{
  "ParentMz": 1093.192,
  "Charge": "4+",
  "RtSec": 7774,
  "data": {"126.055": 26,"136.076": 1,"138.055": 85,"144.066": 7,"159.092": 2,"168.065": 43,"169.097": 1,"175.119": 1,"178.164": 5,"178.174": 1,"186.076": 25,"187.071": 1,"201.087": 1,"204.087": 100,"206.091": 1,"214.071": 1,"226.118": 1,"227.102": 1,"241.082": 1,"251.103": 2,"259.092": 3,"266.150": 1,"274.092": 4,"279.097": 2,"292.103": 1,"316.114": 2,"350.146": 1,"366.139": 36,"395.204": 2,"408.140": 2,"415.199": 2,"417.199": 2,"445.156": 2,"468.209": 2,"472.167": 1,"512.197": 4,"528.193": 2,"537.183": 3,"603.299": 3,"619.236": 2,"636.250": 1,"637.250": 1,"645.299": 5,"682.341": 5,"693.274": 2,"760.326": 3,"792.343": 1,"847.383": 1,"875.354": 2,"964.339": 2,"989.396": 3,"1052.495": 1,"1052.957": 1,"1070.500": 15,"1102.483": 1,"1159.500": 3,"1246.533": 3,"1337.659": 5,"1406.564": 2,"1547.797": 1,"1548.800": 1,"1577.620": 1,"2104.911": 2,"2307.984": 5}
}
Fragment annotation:
m/z 175.12: y1
m/z 395.20: y3
m/z 645.30: y5
m/z 760.33: y6
m/z 875.35: y7
m/z 989.40: y8
m/z 1102.48: y9
m/z 1159.50: y10
m/z 1246.53: y11
m/z 1406.56: y12
m/z 1577.62: y14
m/z 415.20: b3
m/z 138.06: HexNAc fragment oxonium
m/z 144.07: HexNAc fragment oxonium
m/z 168.07: HexNAc-2H2O oxonium
m/z 186.08: HexNAc-H2O oxonium
m/z 204.09: HexNAc oxonium
m/z 274.09: NeuAc-H2O oxonium
m/z 292.10: NeuAc oxonium
m/z 366.14: HexHexNAc oxonium
m/z 512.20: HexHexNAcFuc oxonium
m/z 528.19: Hex2HexNAc oxonium
m/z 1052.96: Y0(2+)
m/z 2104.91: Y0
m/z 2307.98: Y1
m/z 251.10: internal SY
m/z 136.08: imm. Y
m/z 159.09: imm. W
Candidate peptides:
* LDWLGN(+2262.81)C(+57.02)SGLNDDSYGYR as its M+2 isotope [fairly confident]
Monoisotopic mass: 4366.7099 Da
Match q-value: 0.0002
From protein: Sodium/potassium-transporting ATPase subunit beta-1 (Atp1b1, P14094)
Residues: 153-170
Measured neutral mass: 4368.739 Da (M+2 peak)

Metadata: Sample details: organism: Mus musculus; material: brain; treatment: untreated; extract: C18 desalting, MAX then HILIC glycopeptide enrichment. For digestion, trypsin was used. Acquisition details: instrument Orbitrap Fusion Lumos, fragmentation HCD.